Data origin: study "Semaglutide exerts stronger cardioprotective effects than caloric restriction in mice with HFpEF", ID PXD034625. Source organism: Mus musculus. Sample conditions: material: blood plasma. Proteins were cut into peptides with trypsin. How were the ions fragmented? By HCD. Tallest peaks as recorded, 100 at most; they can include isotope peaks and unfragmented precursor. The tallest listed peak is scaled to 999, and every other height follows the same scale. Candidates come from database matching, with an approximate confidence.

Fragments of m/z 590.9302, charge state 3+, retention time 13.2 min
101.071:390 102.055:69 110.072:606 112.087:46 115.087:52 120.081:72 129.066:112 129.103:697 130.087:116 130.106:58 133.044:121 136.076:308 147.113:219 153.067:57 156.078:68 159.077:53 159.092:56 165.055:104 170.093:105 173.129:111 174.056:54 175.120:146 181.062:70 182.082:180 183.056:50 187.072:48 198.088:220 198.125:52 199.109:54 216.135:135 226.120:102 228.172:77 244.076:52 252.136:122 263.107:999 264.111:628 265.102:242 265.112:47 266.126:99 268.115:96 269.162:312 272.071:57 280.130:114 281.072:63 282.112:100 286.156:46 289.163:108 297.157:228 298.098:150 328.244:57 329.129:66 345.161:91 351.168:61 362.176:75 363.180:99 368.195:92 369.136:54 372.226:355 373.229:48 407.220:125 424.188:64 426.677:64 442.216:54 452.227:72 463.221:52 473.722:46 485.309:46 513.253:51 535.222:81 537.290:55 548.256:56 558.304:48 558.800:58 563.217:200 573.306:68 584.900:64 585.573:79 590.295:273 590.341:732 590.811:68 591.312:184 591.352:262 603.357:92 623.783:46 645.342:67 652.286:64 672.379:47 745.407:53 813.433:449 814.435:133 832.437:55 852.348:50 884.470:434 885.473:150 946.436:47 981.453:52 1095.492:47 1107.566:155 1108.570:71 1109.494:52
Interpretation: C(cam)HAGHLNGVYHQGGTY, 0.99
Modifications: carbamidomethylation on C1; Chemical formula: C76H107N25O23S; Monoisotopic mass: 1769.7692 Da; Precursor error: -0.3 ppm; Cleavages seen: 10 of 15; From protein: Fibrinogen gamma chain (Fgg, Q8VCM7); Peptide ends: one end was not made by the enzyme; Order not shown by the fragments: C1-H2, G4-H5, Q12-T15
Fragment annotation:
m/z 101.071: immonium Q
m/z 110.072: immonium H
m/z 133.044: a1
m/z 136.076: immonium Y
m/z 182.082: y1
m/z 282.112: b5²⁺
m/z 298.098: b2
m/z 369.136: b3
m/z 424.188: b8²⁺
m/z 473.722: b9²⁺
m/z 535.222: a5
m/z 563.217: b5
m/z 623.783: b11²⁺
m/z 946.436: b9
m/z 981.453: y9
m/z 1095.492: y10
m/z 1109.494: b10